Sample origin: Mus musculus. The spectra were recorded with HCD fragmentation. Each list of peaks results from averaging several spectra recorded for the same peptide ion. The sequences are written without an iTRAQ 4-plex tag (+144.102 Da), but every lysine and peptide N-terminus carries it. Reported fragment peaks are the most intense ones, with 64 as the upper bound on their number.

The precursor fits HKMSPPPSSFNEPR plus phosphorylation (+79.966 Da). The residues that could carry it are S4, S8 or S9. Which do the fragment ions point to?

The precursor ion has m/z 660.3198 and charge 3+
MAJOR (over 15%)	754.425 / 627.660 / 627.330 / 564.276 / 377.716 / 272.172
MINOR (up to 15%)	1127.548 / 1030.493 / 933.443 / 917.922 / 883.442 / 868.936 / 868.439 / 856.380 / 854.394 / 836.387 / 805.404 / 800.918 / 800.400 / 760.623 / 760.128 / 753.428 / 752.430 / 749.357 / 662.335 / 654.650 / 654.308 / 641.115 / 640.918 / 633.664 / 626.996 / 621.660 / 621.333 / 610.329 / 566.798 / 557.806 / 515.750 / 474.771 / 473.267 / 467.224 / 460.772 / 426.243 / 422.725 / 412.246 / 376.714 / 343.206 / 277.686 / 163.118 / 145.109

Modification at S4 explains y10++ at 564.276, y8+ at 933.443 and y10+ at 1127.548; modification at S8 does not. Compatible with y10++ at 564.276, y8+ at 933.443 and y10+ at 1127.548: S4. Not compatible: S9. Site assignment: S4 (HKMS(ph)PPPSSFNEPR).

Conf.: 0.99
Labelled peaks: whole tag at 145.109 | y2+ at 272.172 | b2++ at 277.686 | b3++ at 343.206 | b4-H3PO4++ at 377.716 | b5-H3PO4++ at 426.243 | y8++ at 467.224 | b6-H3PO4++ at 474.771 | y9++ at 515.750 | y10++ at 564.276 | b9-H3PO4++ at 610.329 | p-H3PO4+++ at 627.660 | p-NH3+++ at 654.650 | y6+ at 749.357 | b4-H3PO4+ at 754.425 | y13-H3PO4++ at 800.400 | b12-H3PO4++ at 805.404 | y7+ at 836.387 | b12++ at 854.394 | y8+ at 933.443 | y9+ at 1030.493 | y10+ at 1127.548